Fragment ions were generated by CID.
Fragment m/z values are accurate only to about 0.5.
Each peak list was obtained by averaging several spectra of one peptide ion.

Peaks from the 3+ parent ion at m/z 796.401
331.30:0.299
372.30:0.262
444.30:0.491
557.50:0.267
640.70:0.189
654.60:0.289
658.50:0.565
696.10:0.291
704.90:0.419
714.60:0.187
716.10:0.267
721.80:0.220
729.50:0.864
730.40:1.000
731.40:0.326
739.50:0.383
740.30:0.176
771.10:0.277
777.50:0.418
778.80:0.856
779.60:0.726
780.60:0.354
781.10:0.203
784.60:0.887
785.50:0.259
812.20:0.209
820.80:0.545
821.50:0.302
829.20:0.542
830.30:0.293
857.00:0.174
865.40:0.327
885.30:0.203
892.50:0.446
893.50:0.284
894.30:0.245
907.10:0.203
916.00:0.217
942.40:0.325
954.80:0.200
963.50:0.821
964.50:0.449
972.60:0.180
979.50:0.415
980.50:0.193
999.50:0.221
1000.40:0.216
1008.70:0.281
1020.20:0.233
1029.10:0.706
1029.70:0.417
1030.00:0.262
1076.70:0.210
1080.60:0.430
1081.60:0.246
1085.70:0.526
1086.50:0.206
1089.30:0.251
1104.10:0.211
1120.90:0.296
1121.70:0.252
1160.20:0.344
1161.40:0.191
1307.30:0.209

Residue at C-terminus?
That is lysine (K).

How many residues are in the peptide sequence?
Residue count: 21.

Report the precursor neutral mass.
Take the m/z, subtract 1.00728, multiply what remains by 3, and you get 2386.181 Da.

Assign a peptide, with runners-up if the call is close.
- Q[Gln->pyro-Glu]LM[Oxidation]DNEVLM[Oxidation]AFTSYATIILAK (99%)

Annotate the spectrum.
729.50: y7; 963.50: b17-H2O(2+); 1029.10: b18(2+); 658.50: y6; 829.20: b7 or y15(2+); 1085.70: b19(2+); 444.30: y4; 892.50: y8; 1080.60: y10; 704.90: b12(2+); 979.50: y9; 739.50: b13-H2O(2+); 865.40: b15(2+); 942.40: b8; 331.30: y3; 1120.90: b20(2+); 654.60: b11(2+); 893.50: y8 M+1; 1008.70: y18(2+); 771.10: y14-H2O(2+); 557.50: y5; 1089.30: b9; 1081.60: y10 M+1; 1020.20: b18-H2O(2+); 999.50: y18-H2O(2+); 916.00: b16(2+); 1076.70: b19-H2O(2+); 812.20: b7-NH3; 907.10: b16-H2O(2+); 980.50: y9 M+1; 972.60: b17(2+)

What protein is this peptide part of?
Microsomal glutathione S-transferase 1 (Mgst1, P08011), residues 6 to 26.

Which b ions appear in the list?
b8, b9, b11, b12, b15, b16, b17, b18, b19 and b20.

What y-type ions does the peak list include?
y3, y4, y5, y6, y7, y8, y9, y10 and y18.

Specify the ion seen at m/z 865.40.
What appears at m/z 865.40 is b15(2+), namely the first 15 residues (QLMDNEVLMAFTSYA), charge 2+.